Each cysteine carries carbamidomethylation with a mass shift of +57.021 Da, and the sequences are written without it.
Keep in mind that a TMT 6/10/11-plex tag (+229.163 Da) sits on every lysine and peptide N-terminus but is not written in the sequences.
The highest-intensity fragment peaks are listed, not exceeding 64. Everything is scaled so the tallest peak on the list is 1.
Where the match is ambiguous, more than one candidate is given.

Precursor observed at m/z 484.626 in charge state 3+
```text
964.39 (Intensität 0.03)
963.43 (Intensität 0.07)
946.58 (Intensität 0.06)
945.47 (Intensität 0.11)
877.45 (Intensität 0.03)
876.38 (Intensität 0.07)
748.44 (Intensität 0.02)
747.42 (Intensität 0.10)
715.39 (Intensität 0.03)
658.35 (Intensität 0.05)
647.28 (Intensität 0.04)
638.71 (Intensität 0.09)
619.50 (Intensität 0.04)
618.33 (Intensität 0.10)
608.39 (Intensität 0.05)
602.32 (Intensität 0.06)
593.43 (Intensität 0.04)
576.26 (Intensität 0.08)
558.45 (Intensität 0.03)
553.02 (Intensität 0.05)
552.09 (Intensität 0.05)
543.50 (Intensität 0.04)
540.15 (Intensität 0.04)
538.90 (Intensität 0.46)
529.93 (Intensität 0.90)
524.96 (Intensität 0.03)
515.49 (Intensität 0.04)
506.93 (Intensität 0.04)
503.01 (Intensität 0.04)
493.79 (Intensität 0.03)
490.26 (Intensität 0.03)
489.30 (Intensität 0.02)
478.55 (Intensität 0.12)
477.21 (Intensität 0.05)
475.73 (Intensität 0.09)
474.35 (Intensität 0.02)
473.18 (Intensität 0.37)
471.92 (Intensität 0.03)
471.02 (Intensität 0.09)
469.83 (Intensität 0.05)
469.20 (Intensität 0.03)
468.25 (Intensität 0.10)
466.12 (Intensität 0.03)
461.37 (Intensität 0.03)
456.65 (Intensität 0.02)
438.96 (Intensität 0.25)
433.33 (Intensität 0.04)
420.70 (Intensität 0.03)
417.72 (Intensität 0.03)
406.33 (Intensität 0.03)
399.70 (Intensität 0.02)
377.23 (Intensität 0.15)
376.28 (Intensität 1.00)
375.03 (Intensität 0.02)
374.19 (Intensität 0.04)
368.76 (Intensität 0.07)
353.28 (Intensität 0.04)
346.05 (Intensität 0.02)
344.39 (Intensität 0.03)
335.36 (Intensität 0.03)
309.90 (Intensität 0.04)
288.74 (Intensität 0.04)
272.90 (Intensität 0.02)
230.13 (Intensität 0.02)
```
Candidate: QLFEESLK (99%)
Formula: C61[13C]8H112N12[15N]2O19
Theoretical neutral mass: 1450.8437 Da
Cleavages seen: 6 of 7
From protein: Small ribosomal subunit protein bS1 (rpsA, P0AG69)
Position in protein: 7-14
Organism: Escherichia coli
Precursor neutral mass: 1450.856 Da
Cleavage: one end was not made by the enzyme
Residues the ladder does not order: Q1-L2
Labelled peaks:
376.28 y1
529.93 b7-H2O^2
538.90 b7^2
473.18 b6-H2O^2
438.96 b5^2
377.23 y1 isotope
478.55 prec-H2O^3
945.47 b6-H2O
747.42 b4
618.33 b3
471.02 b2
576.26 y3
876.38 b5
946.58 b6-H2O isotope
619.50 b3 isotope
353.28 y4^2
877.45 b5 isotope
471.92 b2 isotope
417.72 y5^2
489.30 y2
748.44 b4 isotope

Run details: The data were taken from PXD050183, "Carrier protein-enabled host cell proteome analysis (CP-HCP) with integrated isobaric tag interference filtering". The sample material stems from Escherichia coli. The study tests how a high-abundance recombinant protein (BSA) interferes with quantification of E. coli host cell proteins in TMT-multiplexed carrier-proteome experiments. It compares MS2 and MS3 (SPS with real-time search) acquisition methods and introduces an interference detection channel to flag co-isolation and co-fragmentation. Cleaved with trypsin. Precursors were fragmented using CID; instrument: Orbitrap Fusion. Expect fragment mass errors of up to 0.5 m/z.